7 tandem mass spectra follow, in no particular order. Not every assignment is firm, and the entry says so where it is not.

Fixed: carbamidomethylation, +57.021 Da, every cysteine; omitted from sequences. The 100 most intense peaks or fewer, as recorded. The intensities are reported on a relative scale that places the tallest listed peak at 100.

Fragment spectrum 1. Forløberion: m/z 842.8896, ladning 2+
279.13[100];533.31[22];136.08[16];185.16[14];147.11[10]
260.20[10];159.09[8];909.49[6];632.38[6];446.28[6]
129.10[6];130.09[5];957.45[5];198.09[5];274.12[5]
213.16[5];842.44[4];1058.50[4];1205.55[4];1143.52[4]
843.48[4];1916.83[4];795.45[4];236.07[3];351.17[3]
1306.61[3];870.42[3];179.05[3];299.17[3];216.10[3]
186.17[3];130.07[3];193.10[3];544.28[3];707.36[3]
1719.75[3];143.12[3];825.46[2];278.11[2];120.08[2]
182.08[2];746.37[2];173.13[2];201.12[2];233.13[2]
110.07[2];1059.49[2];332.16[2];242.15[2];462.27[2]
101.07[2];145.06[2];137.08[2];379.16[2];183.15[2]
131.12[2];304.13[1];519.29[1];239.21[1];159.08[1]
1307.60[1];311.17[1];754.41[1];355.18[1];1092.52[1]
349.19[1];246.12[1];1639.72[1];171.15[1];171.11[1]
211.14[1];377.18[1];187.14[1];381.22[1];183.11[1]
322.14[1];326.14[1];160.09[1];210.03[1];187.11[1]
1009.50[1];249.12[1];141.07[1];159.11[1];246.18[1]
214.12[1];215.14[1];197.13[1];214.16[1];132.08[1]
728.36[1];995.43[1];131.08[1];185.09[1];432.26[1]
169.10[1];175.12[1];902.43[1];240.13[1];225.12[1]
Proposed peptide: ASGYTFTSYGMSWVK, probability 0.75
Peak identities: imm F 120.08, y1-H2O 129.10, y1-NH3 130.09, a2 131.08, imm Y 136.08, imm Y iso1 137.08, b2-H2O 141.07, y1 147.11, b2 159.08, imm W 159.09, imm W iso1 160.09, b3-H2O 198.09, b3 216.10, y2 246.18, int(GYT-H2O) 304.13, int(GYT) 322.14, a4 351.17, b4 379.16, y3 432.26, y4 519.29, y6 707.36, y7 870.42, y8 957.45, y9 1058.50, y10 1205.55, y11 1306.61

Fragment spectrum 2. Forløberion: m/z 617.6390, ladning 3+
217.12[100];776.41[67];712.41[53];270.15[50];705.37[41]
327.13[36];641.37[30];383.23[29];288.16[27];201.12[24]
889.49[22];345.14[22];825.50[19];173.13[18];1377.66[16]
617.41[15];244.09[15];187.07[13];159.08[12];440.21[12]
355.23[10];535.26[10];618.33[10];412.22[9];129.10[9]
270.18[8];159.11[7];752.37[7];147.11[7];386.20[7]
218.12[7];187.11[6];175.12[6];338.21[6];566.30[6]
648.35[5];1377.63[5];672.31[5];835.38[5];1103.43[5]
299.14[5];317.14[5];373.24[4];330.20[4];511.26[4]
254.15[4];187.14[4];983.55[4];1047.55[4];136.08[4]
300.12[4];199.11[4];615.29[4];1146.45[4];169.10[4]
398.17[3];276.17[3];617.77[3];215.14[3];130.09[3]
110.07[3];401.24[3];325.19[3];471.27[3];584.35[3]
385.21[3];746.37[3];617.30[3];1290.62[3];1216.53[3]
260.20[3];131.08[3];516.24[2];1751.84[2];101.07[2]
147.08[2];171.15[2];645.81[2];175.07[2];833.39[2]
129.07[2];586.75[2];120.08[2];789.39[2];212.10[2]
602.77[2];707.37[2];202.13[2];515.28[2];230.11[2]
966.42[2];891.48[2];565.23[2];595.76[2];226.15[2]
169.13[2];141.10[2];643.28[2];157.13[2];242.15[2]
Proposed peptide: VSSSISSSNLHWYQQK, probability 0.90
Matched intensity: 10% | Bonds covered: 8 of 15 | Peptide ends: one end was not made by the enzyme
Peak identities: imm Q 101.07, imm H 110.07, y1-H2O 129.10, y1-NH3 130.09, imm Y 136.08, y1 147.11, a2 159.11, b2-H2O 169.10, b2 187.11, y3-NH3 386.20, y4 566.30, y10^2 645.81, y5 752.37, y13^2 789.39, y10 1290.62, y11 1377.66, y15 1751.84

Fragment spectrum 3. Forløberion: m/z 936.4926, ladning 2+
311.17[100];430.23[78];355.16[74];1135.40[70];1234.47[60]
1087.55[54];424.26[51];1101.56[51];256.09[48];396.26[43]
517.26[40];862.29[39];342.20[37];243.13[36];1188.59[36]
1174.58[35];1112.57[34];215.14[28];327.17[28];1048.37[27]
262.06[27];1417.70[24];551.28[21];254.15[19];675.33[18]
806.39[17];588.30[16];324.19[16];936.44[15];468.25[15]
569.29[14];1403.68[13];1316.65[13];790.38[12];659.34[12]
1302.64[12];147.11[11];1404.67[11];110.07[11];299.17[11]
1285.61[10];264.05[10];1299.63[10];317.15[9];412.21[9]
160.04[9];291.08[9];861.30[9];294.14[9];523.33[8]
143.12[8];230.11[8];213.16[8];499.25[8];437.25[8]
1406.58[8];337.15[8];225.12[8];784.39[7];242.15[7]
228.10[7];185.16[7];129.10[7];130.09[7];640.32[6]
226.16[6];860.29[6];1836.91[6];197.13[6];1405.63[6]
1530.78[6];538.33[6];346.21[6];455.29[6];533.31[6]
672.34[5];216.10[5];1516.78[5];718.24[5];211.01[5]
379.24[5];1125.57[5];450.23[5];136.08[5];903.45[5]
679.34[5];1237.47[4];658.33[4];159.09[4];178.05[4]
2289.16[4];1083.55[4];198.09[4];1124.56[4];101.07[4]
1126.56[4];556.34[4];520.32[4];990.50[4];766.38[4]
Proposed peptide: EIVLTQSPTLMAASPGEK, probability 0.75
Peak identities: imm Q 101.07, y1-H2O 129.10, y1-NH3 130.09, y1 147.11, a2 215.14, b2-H2O 225.12, int(AAS) 230.11, b2 243.13, int(TQS) 317.15, b3-H2O 324.19, int(AASP) 327.17, b3 342.20, y4-H2O 412.21, y4 430.23, b4 455.29, y5-H2O 499.25, y5 517.26, b5-H2O 538.33, y11^2 551.28, b5 556.34, y6 588.30, y7 659.34, y8 790.38, y9 903.45, y11-H2O 1083.55, y11 1101.56, y12 1188.59, y13-NH3 1299.63, y13 1316.65, y14 1417.70, y15 1530.78

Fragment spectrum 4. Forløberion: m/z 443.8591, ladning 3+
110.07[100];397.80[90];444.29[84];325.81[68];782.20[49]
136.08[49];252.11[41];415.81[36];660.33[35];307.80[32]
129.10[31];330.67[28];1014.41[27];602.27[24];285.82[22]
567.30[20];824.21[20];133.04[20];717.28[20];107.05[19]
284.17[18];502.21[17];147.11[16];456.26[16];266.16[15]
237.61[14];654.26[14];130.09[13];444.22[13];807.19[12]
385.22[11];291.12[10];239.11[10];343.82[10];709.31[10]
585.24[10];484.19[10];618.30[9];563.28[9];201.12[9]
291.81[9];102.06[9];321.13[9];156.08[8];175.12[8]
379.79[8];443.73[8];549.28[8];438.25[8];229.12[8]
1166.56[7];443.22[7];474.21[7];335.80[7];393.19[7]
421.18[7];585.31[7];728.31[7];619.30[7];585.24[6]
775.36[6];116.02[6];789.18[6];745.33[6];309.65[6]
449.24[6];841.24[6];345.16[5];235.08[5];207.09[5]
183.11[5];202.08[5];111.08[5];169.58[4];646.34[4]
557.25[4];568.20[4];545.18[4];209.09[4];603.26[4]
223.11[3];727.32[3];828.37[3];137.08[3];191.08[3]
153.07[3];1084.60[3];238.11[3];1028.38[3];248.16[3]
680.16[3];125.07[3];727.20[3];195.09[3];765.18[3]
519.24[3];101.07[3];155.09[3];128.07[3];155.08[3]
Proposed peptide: not identified

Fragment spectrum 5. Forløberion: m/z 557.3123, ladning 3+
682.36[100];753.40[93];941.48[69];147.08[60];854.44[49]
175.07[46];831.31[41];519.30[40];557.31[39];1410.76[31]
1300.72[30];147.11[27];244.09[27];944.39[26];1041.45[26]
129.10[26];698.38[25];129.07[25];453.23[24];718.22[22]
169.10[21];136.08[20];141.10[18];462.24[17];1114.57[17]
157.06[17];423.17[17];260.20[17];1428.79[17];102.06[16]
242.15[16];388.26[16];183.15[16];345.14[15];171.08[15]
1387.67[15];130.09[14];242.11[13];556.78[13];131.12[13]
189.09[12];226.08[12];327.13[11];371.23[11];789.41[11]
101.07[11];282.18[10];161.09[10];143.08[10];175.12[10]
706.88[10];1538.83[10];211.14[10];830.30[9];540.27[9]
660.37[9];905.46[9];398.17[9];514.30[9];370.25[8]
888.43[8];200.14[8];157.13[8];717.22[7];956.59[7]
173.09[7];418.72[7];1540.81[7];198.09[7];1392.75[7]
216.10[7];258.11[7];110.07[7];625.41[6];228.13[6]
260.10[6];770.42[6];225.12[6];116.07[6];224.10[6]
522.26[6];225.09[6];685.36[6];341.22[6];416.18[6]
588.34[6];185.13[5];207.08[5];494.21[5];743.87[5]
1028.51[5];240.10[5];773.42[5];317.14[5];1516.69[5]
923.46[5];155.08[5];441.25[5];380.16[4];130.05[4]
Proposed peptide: LQQSGAELVRPGTSVK, probability 0.80
Peak identities: imm Q 101.07, imm E 102.06, y1-H2O 129.10, y1-NH3 130.09, y1 147.11, b2-NH3 225.12, b2 242.15, y6 588.34, y15-NH3^2 770.42, y9 956.59, y13 1300.72, y14-H2O 1410.76, y14 1428.79, y15-H2O 1538.83

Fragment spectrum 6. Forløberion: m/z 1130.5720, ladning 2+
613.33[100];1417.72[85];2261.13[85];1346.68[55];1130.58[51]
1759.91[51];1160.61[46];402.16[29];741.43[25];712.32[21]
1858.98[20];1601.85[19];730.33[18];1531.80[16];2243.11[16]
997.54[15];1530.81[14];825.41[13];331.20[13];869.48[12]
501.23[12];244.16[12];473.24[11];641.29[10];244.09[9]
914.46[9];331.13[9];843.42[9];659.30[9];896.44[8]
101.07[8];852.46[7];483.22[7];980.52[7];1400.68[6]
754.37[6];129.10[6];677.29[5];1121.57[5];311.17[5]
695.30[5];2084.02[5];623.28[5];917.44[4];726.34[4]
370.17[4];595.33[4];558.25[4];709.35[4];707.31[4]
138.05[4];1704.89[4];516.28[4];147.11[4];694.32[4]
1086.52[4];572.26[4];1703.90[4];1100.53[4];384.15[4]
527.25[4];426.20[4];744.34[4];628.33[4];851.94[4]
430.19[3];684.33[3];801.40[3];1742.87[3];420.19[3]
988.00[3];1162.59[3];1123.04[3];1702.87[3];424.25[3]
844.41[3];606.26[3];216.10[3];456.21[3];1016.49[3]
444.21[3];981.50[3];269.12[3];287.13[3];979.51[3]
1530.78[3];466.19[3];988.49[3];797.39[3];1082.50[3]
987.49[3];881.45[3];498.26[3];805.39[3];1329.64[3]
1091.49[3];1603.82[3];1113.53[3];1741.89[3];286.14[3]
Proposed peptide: not identified

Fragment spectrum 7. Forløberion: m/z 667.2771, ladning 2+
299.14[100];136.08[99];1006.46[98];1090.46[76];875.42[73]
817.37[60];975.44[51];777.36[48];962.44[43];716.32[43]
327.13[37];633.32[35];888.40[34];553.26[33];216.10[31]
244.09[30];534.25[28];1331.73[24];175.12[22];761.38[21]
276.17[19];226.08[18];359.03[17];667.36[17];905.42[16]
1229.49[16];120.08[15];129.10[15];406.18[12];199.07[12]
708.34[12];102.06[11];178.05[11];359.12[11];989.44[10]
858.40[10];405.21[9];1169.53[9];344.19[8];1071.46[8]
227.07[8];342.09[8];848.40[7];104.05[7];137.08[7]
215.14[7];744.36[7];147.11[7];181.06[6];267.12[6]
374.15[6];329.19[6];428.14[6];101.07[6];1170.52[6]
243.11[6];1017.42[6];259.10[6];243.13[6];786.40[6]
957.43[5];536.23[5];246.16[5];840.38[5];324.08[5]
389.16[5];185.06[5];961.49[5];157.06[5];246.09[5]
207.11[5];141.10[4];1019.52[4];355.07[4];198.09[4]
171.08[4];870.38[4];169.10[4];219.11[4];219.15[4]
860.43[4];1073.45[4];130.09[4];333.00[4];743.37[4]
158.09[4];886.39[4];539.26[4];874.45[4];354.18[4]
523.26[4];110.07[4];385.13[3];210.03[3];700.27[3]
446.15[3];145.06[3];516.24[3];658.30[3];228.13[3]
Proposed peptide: NEDSATYFCAR, probability 0.75
Peak identities: imm E 102.06, imm F 120.08, imm Y 136.08, imm Y iso1 137.08, y1-NH3 158.09, y1 175.12, a2 216.10, b2-H2O 226.08, b2-NH3 227.07, b2 244.09, y2 246.16, b3-NH3 342.09, b3 359.12, y3-NH3 389.16, y3 406.18, b4-H2O 428.14, b4 446.15, y4-NH3 536.23, y4 553.26, y5 716.32, y6 817.37, y7 888.40, y8-H2O 957.43, y8 975.44, y9 1090.46

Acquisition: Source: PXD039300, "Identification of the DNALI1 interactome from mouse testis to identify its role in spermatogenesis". Sample species: Mus musculus. Anti-DNALI1 immunoprecipitation from mouse testis was analysed by LC-MS/MS to identify DNALI1-interacting proteins during spermatogenesis. Testis from Dnali1 knockout mice served as the negative control for the wild-type pull-down. Sample conditions: material: testis; genotype: wild type; treatment: anti-DNALI1 immunoprecipitation; extract: anti-DNALI1 immunoprecipitate; method: Orbitrap Fusion HCD DDA. Proteolysis was carried out with trypsin. Peaks come from MaxQuant's processed lists, in which most multiply charged fragments are given as 1+.